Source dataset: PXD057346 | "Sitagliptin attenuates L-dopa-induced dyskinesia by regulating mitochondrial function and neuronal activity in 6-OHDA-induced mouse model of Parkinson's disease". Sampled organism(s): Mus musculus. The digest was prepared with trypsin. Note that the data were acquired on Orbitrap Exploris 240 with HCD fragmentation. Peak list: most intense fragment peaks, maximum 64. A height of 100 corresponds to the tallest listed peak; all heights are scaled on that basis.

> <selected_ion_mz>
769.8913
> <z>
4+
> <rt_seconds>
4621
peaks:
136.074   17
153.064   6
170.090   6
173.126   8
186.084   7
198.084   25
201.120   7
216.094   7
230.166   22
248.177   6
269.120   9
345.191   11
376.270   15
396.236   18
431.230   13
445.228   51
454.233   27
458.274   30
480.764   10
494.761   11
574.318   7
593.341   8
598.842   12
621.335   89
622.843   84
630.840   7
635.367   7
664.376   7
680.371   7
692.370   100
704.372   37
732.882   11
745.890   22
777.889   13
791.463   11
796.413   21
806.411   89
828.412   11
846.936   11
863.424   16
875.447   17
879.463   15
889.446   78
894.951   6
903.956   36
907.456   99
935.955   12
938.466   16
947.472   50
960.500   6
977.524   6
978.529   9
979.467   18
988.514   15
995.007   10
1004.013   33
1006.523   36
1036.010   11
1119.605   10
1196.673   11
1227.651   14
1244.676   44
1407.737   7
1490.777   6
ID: [TMT6plex]-DLYANTVLSGGTTM[Oxidation]YPGIADRMQK[TMT6plex]
Confidence: 50%
Alternatives: [TMT6plex]-DLYANTVLSGGTTM[Oxidation]YPGLADRMQK[TMT6plex], probability 50%
The I/L forms fit the peaks equally well.
Measured neutral mass: 3075.536 Da
What each peak is (top candidate):
immonium Y 136.074
internal TV-CO 173.126
internal AN 186.084
internal NT-H2O 198.084
internal TV 201.120
internal NT 216.094
intact tag 230.166
b1 345.191
y1 376.270
y4²⁺ 396.236
b2 458.274
y8²⁺ 574.318
a3 593.341
b3 621.335
y9²⁺ 622.843
y3 635.367
a4 664.376
b4 692.370
y10²⁺ 704.372
y11-CH4SO²⁺ 745.890
y11²⁺ 777.889
y4 791.463
y12-CH4SO²⁺ 796.413
b5 806.411
y12²⁺ 828.412
a6 879.463
b6-H2O 889.446
y15-CH4SO²⁺ 903.956
b6 907.456
y15²⁺ 935.955
y16-CH4SO²⁺ 947.472
y6-NH3 960.500
y6 977.524
a7 978.529
y16²⁺ 979.467
b7-H2O 988.514
y17-CH4SO²⁺ 1004.013
b7 1006.523
y17²⁺ 1036.010
b8 1119.605
y9-NH3 1227.651
y9 1244.676
y10 1407.737
y11-CH4SO 1490.777